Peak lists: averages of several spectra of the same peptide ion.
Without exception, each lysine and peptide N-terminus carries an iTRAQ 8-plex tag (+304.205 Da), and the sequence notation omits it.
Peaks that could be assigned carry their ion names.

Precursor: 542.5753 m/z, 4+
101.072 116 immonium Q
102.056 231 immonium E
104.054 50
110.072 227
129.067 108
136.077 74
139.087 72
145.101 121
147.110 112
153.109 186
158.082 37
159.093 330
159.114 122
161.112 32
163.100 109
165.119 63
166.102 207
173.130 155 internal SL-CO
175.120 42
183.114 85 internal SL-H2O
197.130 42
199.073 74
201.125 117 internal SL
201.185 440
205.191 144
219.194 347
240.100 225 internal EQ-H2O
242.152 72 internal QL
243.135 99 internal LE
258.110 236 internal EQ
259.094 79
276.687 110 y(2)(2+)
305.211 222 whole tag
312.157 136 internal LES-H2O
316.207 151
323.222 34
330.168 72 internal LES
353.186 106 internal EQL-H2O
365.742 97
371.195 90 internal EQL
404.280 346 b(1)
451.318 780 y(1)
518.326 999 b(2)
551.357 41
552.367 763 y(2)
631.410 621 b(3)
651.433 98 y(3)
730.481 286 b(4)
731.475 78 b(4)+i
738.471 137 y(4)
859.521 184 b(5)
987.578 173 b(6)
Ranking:
1) VNLVEQLESLSVTK | 0.99
Theoretical neutral mass: 2166.2721 Da
Species: Escherichia coli

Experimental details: The sample was prepared from Escherichia coli. The method of fragmentation was HCD.